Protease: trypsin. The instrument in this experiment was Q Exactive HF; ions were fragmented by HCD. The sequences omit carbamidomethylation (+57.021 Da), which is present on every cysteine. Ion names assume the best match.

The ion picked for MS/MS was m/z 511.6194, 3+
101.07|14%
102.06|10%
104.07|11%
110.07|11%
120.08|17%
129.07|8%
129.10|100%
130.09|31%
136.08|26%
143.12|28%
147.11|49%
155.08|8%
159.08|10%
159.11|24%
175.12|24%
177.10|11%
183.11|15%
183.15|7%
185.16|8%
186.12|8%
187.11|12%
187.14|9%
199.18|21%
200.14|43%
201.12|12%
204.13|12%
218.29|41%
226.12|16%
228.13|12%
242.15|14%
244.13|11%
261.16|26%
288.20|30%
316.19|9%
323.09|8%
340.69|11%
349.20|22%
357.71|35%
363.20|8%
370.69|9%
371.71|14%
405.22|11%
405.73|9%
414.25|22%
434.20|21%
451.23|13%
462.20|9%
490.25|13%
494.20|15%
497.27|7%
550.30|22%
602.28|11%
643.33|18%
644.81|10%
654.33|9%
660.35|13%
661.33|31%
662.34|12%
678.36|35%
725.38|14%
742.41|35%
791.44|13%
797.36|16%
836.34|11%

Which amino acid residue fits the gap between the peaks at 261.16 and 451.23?
The gap is 190.07, which matches tryptophan (W) with oxidation to kynurenine, residue mass 190.07.

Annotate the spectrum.
147.11 -> y1, 261.16 -> y2, 451.23 -> y3, 226.12 -> y3++, 550.30 -> y4, 678.36 -> y5, 791.44 -> y6, 129.10 -> b2++, 742.41 -> b6, 371.71 -> b6++, 130.09 -> y1-NH3, 244.13 -> y2-NH3, 434.20 -> y3-NH3, 661.33 -> y5-NH3, 497.27 -> b4-H2O, 725.38 -> b6-NH3, 363.20 -> b6-NH3++, 101.07 -> Imm-Q, 102.06 -> Imm-E

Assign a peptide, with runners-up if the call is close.
KKEEQVIQVW[Trp->Kynurenin]NK
Assignment confidence: 0.90

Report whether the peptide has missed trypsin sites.
The enzyme failed to cut after K1 and K2, giving a count of 2.

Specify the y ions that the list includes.
y1, y2, y3, y4, y5 and y6.